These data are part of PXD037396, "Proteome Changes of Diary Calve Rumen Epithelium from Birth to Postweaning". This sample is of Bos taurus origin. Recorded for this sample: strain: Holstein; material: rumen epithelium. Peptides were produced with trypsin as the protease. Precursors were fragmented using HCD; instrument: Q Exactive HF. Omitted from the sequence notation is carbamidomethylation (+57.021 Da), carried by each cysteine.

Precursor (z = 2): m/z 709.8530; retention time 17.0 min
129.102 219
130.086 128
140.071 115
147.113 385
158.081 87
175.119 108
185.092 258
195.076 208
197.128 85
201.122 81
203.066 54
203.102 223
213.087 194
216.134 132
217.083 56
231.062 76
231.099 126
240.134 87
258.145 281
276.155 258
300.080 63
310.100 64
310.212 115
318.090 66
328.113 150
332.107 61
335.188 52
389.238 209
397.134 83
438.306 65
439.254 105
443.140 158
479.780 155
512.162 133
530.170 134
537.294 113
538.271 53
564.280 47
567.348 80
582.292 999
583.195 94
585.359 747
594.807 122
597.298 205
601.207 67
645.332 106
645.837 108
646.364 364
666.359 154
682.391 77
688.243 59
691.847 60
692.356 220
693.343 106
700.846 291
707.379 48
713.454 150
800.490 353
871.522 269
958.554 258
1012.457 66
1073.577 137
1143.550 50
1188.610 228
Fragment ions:
147.11 → y1
276.16 → y2
389.24 → y3
585.36 → y5
713.45 → y6
800.49 → y7
871.52 → y8
958.55 → y9
479.78 → y9(2+)
1073.58 → y10
537.29 → y10(2+)
1188.61 → y11
594.81 → y11(2+)
645.33 → y12(2+)
231.10 → b2
1143.55 → b11
129.10 → y1-H2O
130.09 → y1-NH3
258.15 → y2-H2O
567.35 → y5-H2O
213.09 → b2-H2O
328.11 → b3-H2O
443.14 → b4-H2O
530.17 → b5-H2O
601.21 → b6-H2O
688.24 → b7-H2O
1012.46 → b10-H2O
203.10 → a2
700.85 → p-H2O(2+)
197.13 → int. PV
203.07 → int. DS
216.13 → int. SK
217.08 → int. TD
231.06 → int. DD
300.08 → int. DDS-H2O
310.21 → int. PVL
318.09 → int. DDS
332.11 → int. TDD
438.31 → int. KPVL
439.25 → int. PVLE
645.84 → y12(2+) isotope
Candidates:
1. ETDDSASKPVLEK, probability 0.99
Modified residues: none
Molecular formula: C59H99N15O25
Calculated monoisotopic mass: 1417.6937 Da
Precursor error: -1.6 ppm
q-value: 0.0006
Peptide ends: one end was not made by the enzyme
Residues whose order the peaks leave open: P9-V10